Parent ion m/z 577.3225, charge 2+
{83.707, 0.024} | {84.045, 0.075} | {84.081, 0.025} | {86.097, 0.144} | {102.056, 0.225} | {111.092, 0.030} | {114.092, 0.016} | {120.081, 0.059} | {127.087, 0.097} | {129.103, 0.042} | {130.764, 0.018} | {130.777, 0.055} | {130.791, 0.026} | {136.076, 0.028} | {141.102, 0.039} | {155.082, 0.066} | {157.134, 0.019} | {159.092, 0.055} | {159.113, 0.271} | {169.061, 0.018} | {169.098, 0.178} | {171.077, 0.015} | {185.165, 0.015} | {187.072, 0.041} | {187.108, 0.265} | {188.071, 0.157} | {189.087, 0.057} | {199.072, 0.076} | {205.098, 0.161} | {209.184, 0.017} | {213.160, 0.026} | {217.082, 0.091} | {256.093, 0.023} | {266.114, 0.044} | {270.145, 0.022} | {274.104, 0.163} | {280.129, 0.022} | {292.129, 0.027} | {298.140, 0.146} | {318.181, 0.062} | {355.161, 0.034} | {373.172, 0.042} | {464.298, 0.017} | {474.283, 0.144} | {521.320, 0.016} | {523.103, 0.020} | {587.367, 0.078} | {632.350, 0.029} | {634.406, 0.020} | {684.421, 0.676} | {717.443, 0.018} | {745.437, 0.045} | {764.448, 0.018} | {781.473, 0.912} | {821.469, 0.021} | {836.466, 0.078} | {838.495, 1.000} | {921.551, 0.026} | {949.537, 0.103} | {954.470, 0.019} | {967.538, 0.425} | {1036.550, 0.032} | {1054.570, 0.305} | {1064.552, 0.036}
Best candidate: VSEGPPLRLW (confident)
Formula: C54H84N14O14
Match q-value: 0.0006
Organism: Homo sapiens
Observed mass: 1152.630 Da
Residues the ladder does not order: none
Labelled peaks: 205.10 [y1], 318.18 [y2], 474.28 [y3], 587.37 [y4], 684.42 [y5], 781.47 [y6], 838.50 [y7], 967.54 [y8], 1054.57 [y9], 187.11 [b2], 373.17 [b4], 836.47 [b8], 764.45 [y6-NH3], 821.47 [y7-NH3], 1036.55 [y9-H2O], 169.10 [b2-H2O], 298.14 [b3-H2O], 355.16 [b4-H2O], 159.11 [a2], 127.09 [internal GP-CO], 155.08 [internal GP], 169.06 [internal EG-H2O], 187.07 [internal EG], 189.09 [internal SE-CO], 199.07 [internal SE-H2O], 217.08 [internal SE], 256.09 [internal SEG-H2O], 274.10 [internal SEG], 464.30 [internal PPLR], 84.05 [immonium E-H2O], 86.10 [immonium L/I], 102.06 [immonium E], 159.09 [immonium W]

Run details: The sample was obtained from Homo sapiens. Protease: none. The instrument used was Q Exactive HF.